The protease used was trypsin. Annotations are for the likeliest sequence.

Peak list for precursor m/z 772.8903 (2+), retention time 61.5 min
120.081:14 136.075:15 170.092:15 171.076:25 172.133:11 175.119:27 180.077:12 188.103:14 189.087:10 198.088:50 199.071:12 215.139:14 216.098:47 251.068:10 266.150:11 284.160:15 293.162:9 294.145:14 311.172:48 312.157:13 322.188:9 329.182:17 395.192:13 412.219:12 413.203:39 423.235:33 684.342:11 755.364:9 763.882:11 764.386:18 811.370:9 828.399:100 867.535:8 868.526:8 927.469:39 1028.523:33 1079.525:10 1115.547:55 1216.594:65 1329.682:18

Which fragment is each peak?
175.119  y1
322.188  y2
423.235  y3
684.342  y5
828.399  y7
927.469  y8
1028.523  y9
1115.547  y10
1216.594  y11
1329.682  y12
216.098  b2
329.182  b3
811.370  y7-NH3
198.088  b2-H2O
199.071  b2-NH3
311.172  b3-H2O
312.157  b3-NH3
412.219  b4-H2O
413.203  b4-NH3
188.103  a2
763.882  precursor-H2O^2
171.076  int(TS-H2O)
189.087  int(TS)
215.139  int(IT)
120.081  imm. F
764.386  precursor-H2O^2 M+1

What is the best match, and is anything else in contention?
- QSITSTVGSFNTFR	0.99

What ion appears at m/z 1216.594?
m/z 1216.594 is due to y11, that is, the last 11 residues (TSTVGSFNTFR), charge 1+.

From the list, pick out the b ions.
b2 and b3.

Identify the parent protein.
Ligand-gated channel (GCM10007049_12060, A0A918PTV3, Echinicola pacifica), residues 231 to 244.